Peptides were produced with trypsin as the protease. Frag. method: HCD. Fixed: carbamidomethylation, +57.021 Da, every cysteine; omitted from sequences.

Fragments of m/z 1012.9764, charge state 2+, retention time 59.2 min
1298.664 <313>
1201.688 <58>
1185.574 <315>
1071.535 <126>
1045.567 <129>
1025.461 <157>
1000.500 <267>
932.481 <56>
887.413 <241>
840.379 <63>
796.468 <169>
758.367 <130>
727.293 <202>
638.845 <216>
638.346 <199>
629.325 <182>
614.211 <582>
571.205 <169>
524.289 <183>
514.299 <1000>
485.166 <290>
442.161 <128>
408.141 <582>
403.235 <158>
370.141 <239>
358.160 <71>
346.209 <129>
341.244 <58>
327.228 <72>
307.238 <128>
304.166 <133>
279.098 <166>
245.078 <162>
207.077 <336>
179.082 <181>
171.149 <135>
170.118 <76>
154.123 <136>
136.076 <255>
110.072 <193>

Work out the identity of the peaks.
346.209,y3 +AQK
514.299,y5 +PA
629.325,y6 +D
758.367,y7 +E
887.413,y8 +E
1000.500,y9 +L
1071.535,y10 +A
1185.574,y11 +N
1298.664,y12 +I
207.077,b1 +[Carbamyl]-Y
370.141,b2 +Y
485.166,b3 +D
614.211,b4 +E
727.293,b5 +I
840.379,b6 +I
1025.461,b8 +NA
179.082,a1
245.078,internal DE
279.098,internal YD
358.160,internal DEI
408.141,internal YDE
136.076,immonium Y

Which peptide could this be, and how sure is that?
[Carbamyl]-YYDEIINALEEDPAAQK
Certainty: 90%

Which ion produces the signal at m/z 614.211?
The identity of the m/z 614.211 peak is b4: the first 4 residues (YYDE), charge 1+.